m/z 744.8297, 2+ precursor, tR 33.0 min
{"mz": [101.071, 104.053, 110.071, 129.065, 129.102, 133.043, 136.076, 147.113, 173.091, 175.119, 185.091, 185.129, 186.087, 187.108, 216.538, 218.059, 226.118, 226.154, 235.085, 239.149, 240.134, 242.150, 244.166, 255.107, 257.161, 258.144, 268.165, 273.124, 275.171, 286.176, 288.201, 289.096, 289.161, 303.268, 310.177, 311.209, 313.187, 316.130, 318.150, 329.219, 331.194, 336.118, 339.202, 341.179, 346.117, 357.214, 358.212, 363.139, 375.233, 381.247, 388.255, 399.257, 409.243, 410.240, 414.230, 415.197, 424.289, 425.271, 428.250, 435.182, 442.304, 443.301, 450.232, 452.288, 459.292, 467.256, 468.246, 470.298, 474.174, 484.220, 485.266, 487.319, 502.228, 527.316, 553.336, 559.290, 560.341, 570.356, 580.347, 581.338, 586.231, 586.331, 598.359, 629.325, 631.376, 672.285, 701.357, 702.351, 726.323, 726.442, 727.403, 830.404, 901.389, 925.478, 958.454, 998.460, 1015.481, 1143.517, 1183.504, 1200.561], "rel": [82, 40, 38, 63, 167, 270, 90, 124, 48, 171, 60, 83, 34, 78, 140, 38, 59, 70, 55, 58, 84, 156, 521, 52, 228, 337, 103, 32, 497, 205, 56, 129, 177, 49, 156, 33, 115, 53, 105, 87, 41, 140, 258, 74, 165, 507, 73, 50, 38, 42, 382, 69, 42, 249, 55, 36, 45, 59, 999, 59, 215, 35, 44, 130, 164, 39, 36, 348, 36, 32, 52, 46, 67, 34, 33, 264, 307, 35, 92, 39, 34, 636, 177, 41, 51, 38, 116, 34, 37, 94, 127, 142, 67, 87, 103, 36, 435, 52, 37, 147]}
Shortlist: {"GAC(+57.02)GQGQEDPNSLR": "near certain"}
Calculated mass: 1487.6423 Da | Error: +1.7 ppm | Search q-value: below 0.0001 | Protein's organism: Homo sapiens | Observed mass: 1487.645 Da | Order not shown by the fragments: G1-A2, P10-N11
What each peak is: {"y5": 586.331, "y9": 1015.481, "immonium C(cam)": 133.043, "y1": 175.119, "b4": 346.117, "y11": 1200.561, "y7": 830.404, "b3": 289.096, "y6": 701.357, "y8": 958.454, "a2": 101.071, "y3-NH3": 358.212, "b2": 129.065, "y2": 288.201, "y10": 1143.517, "y12-NH3^2+": 672.285, "y3": 375.233, "b5": 474.174, "y9-NH3": 998.460}

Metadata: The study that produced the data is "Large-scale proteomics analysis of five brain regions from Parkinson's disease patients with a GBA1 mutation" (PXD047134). The sample is from Homo sapiens. The sample: material: brain tissue; clinical group: idiopathic Parkinson's disease. Proteins were proteolysed with trypsin. Fragmentation: HCD; instrument: Q Exactive HF.